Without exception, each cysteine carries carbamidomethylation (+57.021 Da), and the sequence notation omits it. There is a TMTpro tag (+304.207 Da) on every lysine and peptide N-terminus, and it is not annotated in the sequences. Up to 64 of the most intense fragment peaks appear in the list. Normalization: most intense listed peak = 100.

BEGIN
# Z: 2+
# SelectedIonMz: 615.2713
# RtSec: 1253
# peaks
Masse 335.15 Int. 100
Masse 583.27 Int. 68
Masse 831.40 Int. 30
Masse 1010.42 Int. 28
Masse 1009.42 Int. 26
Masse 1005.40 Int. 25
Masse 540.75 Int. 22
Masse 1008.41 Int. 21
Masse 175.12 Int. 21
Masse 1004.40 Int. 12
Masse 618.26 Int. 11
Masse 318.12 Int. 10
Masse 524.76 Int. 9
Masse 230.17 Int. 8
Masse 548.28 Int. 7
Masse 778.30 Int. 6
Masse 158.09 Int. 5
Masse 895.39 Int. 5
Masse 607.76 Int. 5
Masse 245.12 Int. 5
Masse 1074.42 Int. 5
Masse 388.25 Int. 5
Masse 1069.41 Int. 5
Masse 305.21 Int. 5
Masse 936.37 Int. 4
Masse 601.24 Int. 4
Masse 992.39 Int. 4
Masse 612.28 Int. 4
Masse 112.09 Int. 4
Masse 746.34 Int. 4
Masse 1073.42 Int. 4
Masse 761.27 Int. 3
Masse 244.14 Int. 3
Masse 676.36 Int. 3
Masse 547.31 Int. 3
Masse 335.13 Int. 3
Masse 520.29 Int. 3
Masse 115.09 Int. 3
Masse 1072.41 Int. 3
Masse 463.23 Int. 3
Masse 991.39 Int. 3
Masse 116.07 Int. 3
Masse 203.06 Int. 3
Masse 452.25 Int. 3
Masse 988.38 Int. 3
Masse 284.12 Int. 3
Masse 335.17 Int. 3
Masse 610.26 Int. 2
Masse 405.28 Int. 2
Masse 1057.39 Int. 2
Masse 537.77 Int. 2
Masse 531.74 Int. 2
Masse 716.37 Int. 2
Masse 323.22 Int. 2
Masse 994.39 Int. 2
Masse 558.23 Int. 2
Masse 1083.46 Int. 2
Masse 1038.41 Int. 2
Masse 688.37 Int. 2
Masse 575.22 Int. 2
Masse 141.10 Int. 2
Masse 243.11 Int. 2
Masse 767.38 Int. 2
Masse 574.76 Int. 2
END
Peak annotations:
175.12  y1
335.15  y2
618.26  y5
778.30  y6
452.25  b1
612.28  b2
895.39  b5
158.09  y1-17
318.12  y2-17
601.24  y5-17
761.27  y6-17
548.28  b2-64
716.37  b4-64
831.40  b5-64
583.27  precursor-64^2
284.12  PAD internal
112.09  immonium R-17
305.21  tag ion
Call: M(+15.99)CPADCR, good, 95%
Calculated mass: 1228.5323 Da
Precursor error: -3.5 ppm
Source protein: Tenascin-X (TNXB, P22105)
Location: 651-657
Protein's organism: Homo sapiens
Order not shown by the fragments: P3-D5

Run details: The material is from Homo sapiens. Proteins were cut into peptides with trypsin. How were the spectra acquired? On Orbitrap Exploris 480, using HCD.